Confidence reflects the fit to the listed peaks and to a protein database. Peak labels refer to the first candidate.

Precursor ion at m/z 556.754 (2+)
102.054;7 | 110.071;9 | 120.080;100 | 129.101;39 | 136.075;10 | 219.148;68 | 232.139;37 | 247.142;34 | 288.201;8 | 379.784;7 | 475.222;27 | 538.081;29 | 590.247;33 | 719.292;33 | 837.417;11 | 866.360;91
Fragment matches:
120.080 → Imm-F
866.360 → y8
219.148 → a2
232.139 → y2
247.142 → b2
719.292 → y7
590.247 → y6
475.222 → y5
102.054 → Imm-E
Suggested sequence: VFFEDAGDGR, probability 0.99
Elemental formula: C49H69N13O17
Source protein: Chemotaxis protein methyltransferase 1 (cheR1, Q9KQ06)
Position in protein: 175-184
Measured neutral mass: 1111.493 Da

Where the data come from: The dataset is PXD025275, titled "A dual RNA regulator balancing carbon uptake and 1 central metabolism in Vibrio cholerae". The sample material stems from Vibrio cholerae O1 biovar El Tor str. N16961. Sample details: material: cell lysate immunoprecipitate; genotype: wild type with SPA-tagged vcdP over-expression plasmid; treatment: anti-FLAG pull-down; medium: LB; time: mid-log phase. Proteolysis: trypsin. Recorded with HCD fragmentation (instrument: Q Exactive Plus).